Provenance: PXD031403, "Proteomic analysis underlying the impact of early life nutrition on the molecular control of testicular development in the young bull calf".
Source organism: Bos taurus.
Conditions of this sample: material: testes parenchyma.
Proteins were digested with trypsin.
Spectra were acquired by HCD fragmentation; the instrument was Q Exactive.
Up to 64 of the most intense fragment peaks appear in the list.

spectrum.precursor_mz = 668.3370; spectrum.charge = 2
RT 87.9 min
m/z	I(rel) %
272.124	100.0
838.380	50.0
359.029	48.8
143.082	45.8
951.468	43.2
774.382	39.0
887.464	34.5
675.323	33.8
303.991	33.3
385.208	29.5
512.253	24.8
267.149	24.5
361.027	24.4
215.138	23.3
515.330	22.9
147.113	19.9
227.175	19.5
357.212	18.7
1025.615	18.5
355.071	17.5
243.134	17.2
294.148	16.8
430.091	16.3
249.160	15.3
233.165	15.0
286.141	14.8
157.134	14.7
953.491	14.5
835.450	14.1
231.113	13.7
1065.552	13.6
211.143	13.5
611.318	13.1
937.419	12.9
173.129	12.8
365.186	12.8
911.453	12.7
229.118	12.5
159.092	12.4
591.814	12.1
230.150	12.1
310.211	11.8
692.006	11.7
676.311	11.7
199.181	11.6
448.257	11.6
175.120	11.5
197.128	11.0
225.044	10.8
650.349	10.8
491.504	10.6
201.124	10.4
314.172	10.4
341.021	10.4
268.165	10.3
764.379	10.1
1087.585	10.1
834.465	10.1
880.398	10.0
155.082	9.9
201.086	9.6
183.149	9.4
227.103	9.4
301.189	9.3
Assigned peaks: b2 = 143.082; y1 = 147.113; y2-CH4SO = 230.150; b3 = 272.124; y2 = 294.148; y3-CH4SO = 301.189; internal AEI = 314.172; a4 = 357.212; y3 = 365.186; b4 = 385.208; y4-CH4SO = 448.257; y4 = 512.253; y5-CH4SO = 611.318; y5 = 675.323; y6-CH4SO = 774.382; y6 = 838.380; y7-CH4SO = 887.464; y7 = 951.468
Potential peptides:
1. AAEILYYFAM[Oxidation]K, very strong
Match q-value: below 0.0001